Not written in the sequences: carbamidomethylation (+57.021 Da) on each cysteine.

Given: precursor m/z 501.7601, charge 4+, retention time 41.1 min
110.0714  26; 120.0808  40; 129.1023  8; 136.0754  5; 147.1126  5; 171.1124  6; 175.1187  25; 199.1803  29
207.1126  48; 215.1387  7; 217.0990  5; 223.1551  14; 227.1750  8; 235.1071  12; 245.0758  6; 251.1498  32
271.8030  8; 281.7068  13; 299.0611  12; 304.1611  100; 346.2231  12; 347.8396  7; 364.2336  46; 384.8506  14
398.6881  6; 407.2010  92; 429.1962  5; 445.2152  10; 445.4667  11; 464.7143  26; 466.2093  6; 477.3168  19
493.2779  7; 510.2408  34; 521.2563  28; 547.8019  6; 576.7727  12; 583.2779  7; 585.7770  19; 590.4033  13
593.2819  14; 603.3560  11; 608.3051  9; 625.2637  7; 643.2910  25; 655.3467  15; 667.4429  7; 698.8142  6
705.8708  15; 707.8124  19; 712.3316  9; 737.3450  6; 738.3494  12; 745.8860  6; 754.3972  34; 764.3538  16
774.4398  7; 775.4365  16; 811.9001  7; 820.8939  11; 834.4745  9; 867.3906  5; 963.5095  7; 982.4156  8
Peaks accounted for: y2 304.1611, y6^2 407.2010, b3 364.2336, int(DHRT) 510.2408, int(LH) 251.1498, a2 199.1803, y8^2 521.2563, imm(H) 110.0714, y7^2 464.7143, y10^2 643.2910, y1 175.1187, b4 477.3168, y9^2 585.7770, y11^2 707.8124, y12^2 764.3538, int(LH-CO) 223.1551, y14^3 593.2819, b5 590.4033, y9-H2O^2 576.7727, b3-H2O 346.2231, y14^4+i 445.4667, y13^2 820.8939, y14^4 445.2152, b7 834.4745, b2 227.1750, y6^3 271.8030, y8^3 347.8396, b8 963.5095, int(HLLE) 493.2779, int(ED) 245.0758, y6-NH3^2 398.6881, y10^3 429.1962
Leading candidate: LLHLLEDELDHRTDER
Assignment confidence: high, 99%
Modifications: none; Monoisotopic mass: 2003.0072 Da; Cleavages seen: 11 of 15; Protein: Zinc finger C3HC-type protein 1 (ZC3HC1, Q86WB0); Residues: 217-232; Species: Homo sapiens; Order not shown by the fragments: H11-D14

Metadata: Organism of origin: Homo sapiens. Precursors were fragmented using HCD.